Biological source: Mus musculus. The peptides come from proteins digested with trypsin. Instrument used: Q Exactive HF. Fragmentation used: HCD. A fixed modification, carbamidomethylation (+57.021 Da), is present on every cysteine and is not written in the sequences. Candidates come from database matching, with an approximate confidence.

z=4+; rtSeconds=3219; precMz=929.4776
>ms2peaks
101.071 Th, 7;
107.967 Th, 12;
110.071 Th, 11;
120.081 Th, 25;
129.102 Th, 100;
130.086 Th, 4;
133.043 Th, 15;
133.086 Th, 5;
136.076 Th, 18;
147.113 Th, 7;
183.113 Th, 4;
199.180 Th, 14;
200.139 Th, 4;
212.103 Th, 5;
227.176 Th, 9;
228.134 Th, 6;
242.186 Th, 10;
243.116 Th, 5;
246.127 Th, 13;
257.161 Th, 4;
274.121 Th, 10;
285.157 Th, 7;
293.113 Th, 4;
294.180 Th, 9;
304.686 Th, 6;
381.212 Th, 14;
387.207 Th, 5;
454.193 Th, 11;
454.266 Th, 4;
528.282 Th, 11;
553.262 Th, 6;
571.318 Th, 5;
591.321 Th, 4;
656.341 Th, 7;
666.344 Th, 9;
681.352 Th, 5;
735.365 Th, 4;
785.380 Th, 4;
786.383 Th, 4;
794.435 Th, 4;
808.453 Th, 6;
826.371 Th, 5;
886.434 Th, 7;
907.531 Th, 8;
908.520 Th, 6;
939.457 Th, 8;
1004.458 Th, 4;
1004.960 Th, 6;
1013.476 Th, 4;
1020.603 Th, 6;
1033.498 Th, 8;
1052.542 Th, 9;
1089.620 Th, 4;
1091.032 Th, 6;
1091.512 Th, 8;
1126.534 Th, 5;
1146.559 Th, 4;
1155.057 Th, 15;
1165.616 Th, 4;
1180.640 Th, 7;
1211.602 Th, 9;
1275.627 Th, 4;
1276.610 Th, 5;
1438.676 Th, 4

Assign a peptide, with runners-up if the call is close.
LLKPPGSDVLCILGAGVQAYSHYEIFTEQFSFK (prob. 99%)

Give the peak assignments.
147.113 is y1 | 294.180 is y2 | 381.212 is y3 | 528.282 is y4 | 656.341 is y5 | 785.380 is y6 | 886.434 is y7 | 1033.498 is y8 | 1275.627 is y10 | 1438.676 is y11 | 1091.032 is y18++ | 1126.534 is y19++ | 1155.057 is y20++ | 1211.602 is y21++ | 227.176 is b2 | 808.453 is b8 | 907.531 is b9 | 454.266 is b9++ | 1020.603 is b10 | 1180.640 is b11 | 129.102 is y1-H2O | 130.086 is y1-NH3 | 1004.458 is y16-NH3++ | 199.180 is a2 | 228.134 is int AGV | 285.157 is int GVQ | 387.207 is int LCI | 454.193 is int PPGSD | 553.262 is int PPGSDV | 101.071 is imm(Q) | 110.071 is imm(H) | 120.081 is imm(F) | 133.043 is imm(C(cam)) | 136.076 is imm(Y) | 1004.960 is y16-NH3++ isotope

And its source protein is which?
Ketimine reductase mu-crystallin (Crym, O54983), residues 129 to 161.